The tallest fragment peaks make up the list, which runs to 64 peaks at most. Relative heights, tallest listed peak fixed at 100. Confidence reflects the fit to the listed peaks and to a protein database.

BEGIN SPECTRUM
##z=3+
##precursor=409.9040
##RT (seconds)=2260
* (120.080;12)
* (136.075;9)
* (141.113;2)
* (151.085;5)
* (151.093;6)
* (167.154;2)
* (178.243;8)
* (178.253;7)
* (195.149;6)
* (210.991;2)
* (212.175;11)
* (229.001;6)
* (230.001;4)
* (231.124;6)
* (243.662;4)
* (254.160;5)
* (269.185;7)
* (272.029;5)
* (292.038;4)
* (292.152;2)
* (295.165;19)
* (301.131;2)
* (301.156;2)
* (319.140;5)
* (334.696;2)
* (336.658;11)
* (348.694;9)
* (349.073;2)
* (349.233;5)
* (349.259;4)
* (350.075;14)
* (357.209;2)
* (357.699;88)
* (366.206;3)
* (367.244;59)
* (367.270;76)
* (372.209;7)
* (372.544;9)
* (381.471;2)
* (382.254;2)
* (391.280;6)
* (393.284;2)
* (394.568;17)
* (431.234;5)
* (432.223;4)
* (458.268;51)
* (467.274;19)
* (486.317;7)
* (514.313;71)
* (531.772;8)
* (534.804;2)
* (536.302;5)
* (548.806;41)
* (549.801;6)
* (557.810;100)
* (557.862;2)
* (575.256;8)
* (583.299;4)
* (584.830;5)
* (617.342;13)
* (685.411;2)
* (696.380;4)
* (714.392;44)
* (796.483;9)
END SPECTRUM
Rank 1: RPIFPGKHYL (high, 99%)
Modifications: none; Elemental formula: C60H90N16O12; Monoisotopic mass: 1226.6924 Da; Bond coverage: 9 of 9; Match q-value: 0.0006; Order not fixed by the main ion series: none
Marked peaks: imm F = 120.080, imm Y = 136.075, b2 = 254.160, y2 = 295.165, internal HY = 301.131, b6^2+ = 334.696, b3-H2O = 349.233, y6^2+ = 357.699, b3 = 367.244, y7^2+ = 431.234, y3 = 432.223, b8-H2O^2+ = 458.268, b8^2+ = 467.274, a4 = 486.317, b4 = 514.313, y9^2+ = 536.302, b9^2+ = 548.806, internal PGKHY = 583.299, y5 = 617.342, y6 = 714.392, b7 = 796.483

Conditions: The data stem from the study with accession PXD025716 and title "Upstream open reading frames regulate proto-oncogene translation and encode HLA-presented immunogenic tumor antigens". Sampled organism(s): Homo sapiens. Sample details: material: CD34-enriched hematopoietic progenitor cells from mobilized blood; clinical group: benign (no hematological malignancy); extract: HLA class I peptides (W6/32 immunoaffinity); method: nano-LC-MS/MS, Orbitrap Fusion Lumos, CID, positive. Protease treatment was omitted before the peptides were measured. Fragmentation | CID.